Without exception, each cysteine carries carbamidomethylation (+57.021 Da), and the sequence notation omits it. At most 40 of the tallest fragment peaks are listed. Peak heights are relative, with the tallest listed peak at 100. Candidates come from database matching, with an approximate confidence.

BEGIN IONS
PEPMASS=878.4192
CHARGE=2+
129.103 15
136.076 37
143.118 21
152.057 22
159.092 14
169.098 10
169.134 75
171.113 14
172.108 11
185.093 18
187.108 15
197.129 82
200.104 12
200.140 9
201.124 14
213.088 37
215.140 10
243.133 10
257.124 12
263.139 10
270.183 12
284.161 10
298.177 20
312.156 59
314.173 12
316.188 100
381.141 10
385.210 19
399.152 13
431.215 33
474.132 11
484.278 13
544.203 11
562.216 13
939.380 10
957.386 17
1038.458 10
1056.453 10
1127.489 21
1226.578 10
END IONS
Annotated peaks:
- 316.188: y3
- 312.156: internal-VDP
- 136.076: imm Y
- 431.215: y4
- 1127.489: b10
- 298.177: y3-H2O
- 385.210: internal-DVVA
- 957.386: b8
- 201.124: y2-H2O
- 562.216: b5-H2O
- 399.152: b4-H2O
- 314.173: internal-DVV
- 270.183: internal-VVA
- 1056.453: b9
- 939.380: b8-H2O
Best candidate: EGETYYDVVAVVDPVT (confidence 90%)
Mods: none
Chemical formula: C79H118N16O29
Precursor mass error: -0.7 ppm
Matched intensity: 45%
Source protein: UDP-glucose:glycoprotein glucosyltransferase 1 (Uggt1, Q6P5E4)
Protein positions: 982-997
Taxon: Mus musculus
Peptide ends: one end was not made by the enzyme

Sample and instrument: The sample was obtained from Mus musculus. Conditions of this sample: strain: NOD; material: pancreatic islets. Digestion enzyme: trypsin. The peptides were measured on timsTOF. Fragment m/z values are singly charged equivalents where a charge could be assigned, and as recorded otherwise.